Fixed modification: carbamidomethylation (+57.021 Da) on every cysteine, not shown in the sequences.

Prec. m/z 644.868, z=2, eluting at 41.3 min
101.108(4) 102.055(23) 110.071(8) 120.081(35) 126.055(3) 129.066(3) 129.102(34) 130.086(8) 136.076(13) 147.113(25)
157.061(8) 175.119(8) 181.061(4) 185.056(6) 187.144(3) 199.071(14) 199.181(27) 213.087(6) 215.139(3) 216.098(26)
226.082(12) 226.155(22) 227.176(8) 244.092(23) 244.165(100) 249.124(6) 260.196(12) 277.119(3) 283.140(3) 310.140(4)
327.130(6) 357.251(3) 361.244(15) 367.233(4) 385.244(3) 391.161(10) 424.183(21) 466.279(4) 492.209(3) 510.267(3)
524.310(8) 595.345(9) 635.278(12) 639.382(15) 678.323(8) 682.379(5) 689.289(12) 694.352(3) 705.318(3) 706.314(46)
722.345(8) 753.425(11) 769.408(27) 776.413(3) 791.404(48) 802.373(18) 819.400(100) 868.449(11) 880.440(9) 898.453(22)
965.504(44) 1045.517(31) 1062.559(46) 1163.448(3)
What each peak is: 147.11: y1; 244.17: y2; 357.25: y3; 639.38: y6; 753.43: y7; 868.45: y8; 965.50: y9; 1062.56: y10; 227.18: b2; 129.10: y1-H2O; 130.09: y1-NH3; 226.16: y2-H2O; 199.18: a2; 283.14: int PNA; 310.14: int PPD; 327.13: int PDN; 424.18: int PPDN; 635.28: int PPDNPN; 101.11: imm(K)
Plausible peptides: {"LLPPDNPNALPK": "99%"}
Chemical formula: C59H97N15O17
Monoisotopic mass: 1287.7187 Da
Explained intensity: 39%
Bonds covered: 8 of 11
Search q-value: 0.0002
Residues the ladder does not order: P7-A9
Another precursor seems to contribute: NEFESSAYTLK (2+, m/z 644.81): 244.09: b2; 260.20: y2; 361.24: y3; 391.16: b3; 524.31: y4; 595.35: y5; 682.38: y6; 769.41: y7; 898.45: y8; 1045.52: y9

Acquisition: Source organism: Schistosoma mansoni. The digest was prepared with trypsin.